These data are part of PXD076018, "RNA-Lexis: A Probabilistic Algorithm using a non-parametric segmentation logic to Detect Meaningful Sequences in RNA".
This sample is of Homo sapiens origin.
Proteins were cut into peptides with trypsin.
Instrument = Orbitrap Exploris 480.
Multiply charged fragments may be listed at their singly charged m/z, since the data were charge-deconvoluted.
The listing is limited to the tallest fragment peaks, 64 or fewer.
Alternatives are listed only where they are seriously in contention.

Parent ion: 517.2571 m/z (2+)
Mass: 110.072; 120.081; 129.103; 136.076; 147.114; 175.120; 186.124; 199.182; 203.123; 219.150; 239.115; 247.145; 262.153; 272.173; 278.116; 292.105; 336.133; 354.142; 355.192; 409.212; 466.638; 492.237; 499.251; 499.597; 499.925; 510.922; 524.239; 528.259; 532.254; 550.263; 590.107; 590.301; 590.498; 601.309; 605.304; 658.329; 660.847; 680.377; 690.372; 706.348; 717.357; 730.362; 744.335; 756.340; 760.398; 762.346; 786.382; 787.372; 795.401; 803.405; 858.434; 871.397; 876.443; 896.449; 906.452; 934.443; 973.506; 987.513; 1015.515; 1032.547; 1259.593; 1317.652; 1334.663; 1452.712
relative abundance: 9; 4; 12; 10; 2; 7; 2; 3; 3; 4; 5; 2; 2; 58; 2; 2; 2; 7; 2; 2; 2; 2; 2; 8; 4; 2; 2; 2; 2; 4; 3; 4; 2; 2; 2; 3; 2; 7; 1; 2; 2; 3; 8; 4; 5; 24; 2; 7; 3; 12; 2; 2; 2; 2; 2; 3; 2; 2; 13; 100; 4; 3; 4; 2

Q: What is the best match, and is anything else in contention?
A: HTDPVPDPR
Chance of being right: 99%

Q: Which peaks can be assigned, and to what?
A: 110.07: imm H | 175.12: y1 | 239.12: b2 | 272.17: y2 | 336.13: b3-H2O | 354.14: b3 | 409.21: DPVP internal | 532.25: b5-H2O | 550.26: b5 | 680.38: y6 | 744.34: b7-H2O | 762.35: b7 | 795.40: y7 | 896.45: y8

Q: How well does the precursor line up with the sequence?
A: Calculated m/z: 517.2567; error: +0.8 ppm.

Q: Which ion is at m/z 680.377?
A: It is y6 at m/z 680.377: the last 6 residues (PVPDPR), charge 1+.

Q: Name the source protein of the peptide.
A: Sarcoplasmic/endoplasmic reticulum calcium ATPase 2 (ATP2A2, P16615), residues 190 to 198.

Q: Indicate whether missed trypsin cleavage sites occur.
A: Count: 0.